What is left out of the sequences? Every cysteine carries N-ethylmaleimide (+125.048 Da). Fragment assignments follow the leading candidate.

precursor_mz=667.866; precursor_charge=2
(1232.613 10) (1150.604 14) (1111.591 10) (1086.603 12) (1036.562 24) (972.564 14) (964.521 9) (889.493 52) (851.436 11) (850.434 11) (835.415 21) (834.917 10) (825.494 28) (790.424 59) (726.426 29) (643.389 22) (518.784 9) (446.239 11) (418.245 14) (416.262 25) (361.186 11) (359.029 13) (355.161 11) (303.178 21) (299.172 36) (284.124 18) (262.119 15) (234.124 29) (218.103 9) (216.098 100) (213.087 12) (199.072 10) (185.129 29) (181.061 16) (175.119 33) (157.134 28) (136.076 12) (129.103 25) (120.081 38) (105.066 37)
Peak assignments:
mz,ion
120.081,Imm-F
157.134,a2
175.119,y1
185.129,b2
234.124,NF-CO internal
262.119,NF internal
299.172,b3
303.178,y2
361.186,NFV internal
416.262,y3
418.245,a4
446.239,b4
518.784,y8++
643.389,y5
726.426,y6-CH4SO
790.424,y6
825.494,y7-CH4SO
889.493,y7
972.564,y8-CH4SO
1036.562,y8
1086.603,y9-CH4SO
1150.604,y9
What it could be:
1. LANFVM(ox)NLLQR [0.99]
Modified residues: oxidation on M6; Chemical formula: C59H99N17O16S; Monoisotopic mass: 1333.7176 Da; Backbone bonds with an ion: 8 of 10; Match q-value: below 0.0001; Protein match: Symplekin (Sym, Q8MSU4); Position in protein: 1011-1021; Order taken from the database: L1-A2, N7-L8

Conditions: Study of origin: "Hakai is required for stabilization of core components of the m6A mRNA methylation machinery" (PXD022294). The analysed material came from Drosophila melanogaster. Experimental condition: strain: S2R+; material: cells; genotype: control knockdown (lacZ dsRNA). Proteolysis: trypsin. The fragmentation method was HCD, and the measurements were made on Q Exactive Plus.